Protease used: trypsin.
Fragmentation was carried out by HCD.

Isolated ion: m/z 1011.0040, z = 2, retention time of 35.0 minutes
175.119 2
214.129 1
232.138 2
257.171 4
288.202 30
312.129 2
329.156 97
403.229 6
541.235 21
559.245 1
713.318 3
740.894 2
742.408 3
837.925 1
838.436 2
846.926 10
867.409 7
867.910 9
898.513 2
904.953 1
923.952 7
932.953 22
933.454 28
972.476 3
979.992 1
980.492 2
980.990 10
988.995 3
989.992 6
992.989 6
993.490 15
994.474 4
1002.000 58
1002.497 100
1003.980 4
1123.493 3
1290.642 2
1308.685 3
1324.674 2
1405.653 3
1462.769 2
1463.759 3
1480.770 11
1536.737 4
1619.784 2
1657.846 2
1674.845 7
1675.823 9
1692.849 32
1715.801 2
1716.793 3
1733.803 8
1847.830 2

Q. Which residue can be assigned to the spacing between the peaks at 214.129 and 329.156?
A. The gap comes to 115.027. The residue that fits is aspartate (D), residue mass 115.027.

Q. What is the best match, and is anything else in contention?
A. RGDPDTAPPSERPLEDLR
Reliability: confident

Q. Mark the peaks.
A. 175.119: y1 | 214.129: b2 | 288.202: y2 | 312.129: b3-NH3 | 329.156: b3 | 403.229: y3 | 541.235: b5 | 713.318: b7 | 740.894: y13^2 | 742.408: y6 | 837.925: y15-H2O^2 | 846.926: y15^2 | 867.409: b16^2 | 867.910: b16^2 iso1 | 898.513: y7 | 923.952: b17^2 | 932.953: y17^2 | 933.454: y17^2 iso1 | 1002.000: prec-H2O^2 | 1002.497: prec-NH3^2 | 1123.493: b11 | 1308.685: y11 | 1462.769: y13-H2O | 1480.770: y13 | 1674.845: y15-H2O | 1675.823: y15-NH3 | 1692.849: y15 | 1715.801: b16-H2O | 1716.793: b16-H2O iso1 | 1733.803: b16

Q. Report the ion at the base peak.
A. Peak m/z 1002.497 -> prec-NH3^2: the whole peptide after loss of ammonia.

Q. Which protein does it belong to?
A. Reticulon-2 (RTN2, O75298), residues 124 to 141.

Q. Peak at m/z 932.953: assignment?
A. Ion: y17^2. m/z: 932.953. Corresponds to the last 17 residues (GDPDTAPPSERPLEDLR), charge 2+.